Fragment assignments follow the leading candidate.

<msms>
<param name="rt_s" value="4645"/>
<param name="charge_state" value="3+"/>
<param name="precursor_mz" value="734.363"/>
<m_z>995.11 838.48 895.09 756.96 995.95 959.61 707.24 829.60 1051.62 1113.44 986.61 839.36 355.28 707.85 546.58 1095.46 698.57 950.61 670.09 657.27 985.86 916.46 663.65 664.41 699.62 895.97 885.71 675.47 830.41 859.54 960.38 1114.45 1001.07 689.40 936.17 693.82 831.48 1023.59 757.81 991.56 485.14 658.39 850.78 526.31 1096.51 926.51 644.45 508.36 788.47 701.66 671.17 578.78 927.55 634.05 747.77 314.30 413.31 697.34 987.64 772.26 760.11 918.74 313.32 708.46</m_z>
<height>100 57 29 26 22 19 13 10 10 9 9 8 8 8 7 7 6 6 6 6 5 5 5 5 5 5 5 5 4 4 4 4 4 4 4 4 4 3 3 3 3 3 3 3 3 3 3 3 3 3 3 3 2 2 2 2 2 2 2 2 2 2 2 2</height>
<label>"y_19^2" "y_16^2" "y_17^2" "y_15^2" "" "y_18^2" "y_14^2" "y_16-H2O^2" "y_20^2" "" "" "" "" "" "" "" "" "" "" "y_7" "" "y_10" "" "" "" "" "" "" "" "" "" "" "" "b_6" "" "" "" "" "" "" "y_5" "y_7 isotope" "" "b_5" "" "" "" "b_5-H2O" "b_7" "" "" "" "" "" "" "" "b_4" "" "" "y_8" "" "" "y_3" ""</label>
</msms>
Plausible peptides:
  VLAELYVSDR(+10)EGSDATGDGTK(+8): confident
Chemical formula: C79[13C]12H147N19[15N]6O37
Explained intensity: 58%
Bonds covered: 12 of 20
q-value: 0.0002
Protein: Asparagine--tRNA ligase, cytoplasmic (NARS1, O43776)
Residues: 2-22
Precursor neutral mass: 2200.067 Da

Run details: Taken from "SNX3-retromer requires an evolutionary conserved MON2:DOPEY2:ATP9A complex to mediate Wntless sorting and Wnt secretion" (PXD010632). Species sampled: Homo sapiens. The sample: strain: RPE-1; material: cell lysate; extract: GFP nanotrap immunoprecipitation; silac channels: GFP (light), GFP-SNX3 (medium), GFP-SNX12 (heavy). Cleavage enzyme: trypsin. Instrument used: LTQ Orbitrap Velos. Fragmentation used: CID. Fragments were measured at unit resolution, so match them within 0.5 m/z.